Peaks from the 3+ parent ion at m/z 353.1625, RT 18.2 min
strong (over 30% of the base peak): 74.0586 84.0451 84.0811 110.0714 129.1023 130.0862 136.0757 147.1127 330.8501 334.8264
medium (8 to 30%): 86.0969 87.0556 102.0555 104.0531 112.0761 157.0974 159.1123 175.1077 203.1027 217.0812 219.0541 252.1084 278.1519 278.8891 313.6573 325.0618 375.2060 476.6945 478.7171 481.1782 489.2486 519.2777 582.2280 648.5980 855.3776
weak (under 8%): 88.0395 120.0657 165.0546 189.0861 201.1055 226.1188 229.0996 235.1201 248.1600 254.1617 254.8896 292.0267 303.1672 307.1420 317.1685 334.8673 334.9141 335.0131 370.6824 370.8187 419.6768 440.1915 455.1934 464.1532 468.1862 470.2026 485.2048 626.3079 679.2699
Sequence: TTDNHNPMK - 99%
Mods: none
Formula: C42H68N14O16S
Monoisotopic mass: 1056.4658 Da
Mass error: -0.2 ppm
Share of listed intensity explained: 52%
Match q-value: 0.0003
Protein's organism: Homo sapiens
Neutral mass: 1056.466 Da
Assignments: 74.0586 is y1^2, 130.0862 is y1-NH3, 84.0811 is immonium K-NH3, 129.1023 is y1-H2O, 147.1127 is y1, 110.0714 is immonium H, 855.3776 is y7, 375.2060 is y3, 175.1077 is a2, 87.0556 is immonium N, 481.1782 is internal DNHN, 478.7171 is y8^2, 278.1519 is y2, 489.2486 is y4, 104.0531 is immonium M, 203.1027 is b2, 313.6573 is y5^2, 626.3079 is y5, 470.2026 is y8-NH3^2, 419.6768 is y7-NH3^2, 468.1862 is internal TDNH, 88.0395 is immonium D, 370.6824 is y6^2

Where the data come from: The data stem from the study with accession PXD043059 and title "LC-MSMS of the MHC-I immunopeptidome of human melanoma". Sample source (organism): Homo sapiens. Sample details: extract: MHC class I immunoprecipitated peptides. Which protease was used? None; the peptides were measured undigested. Data acquired on orbitrap.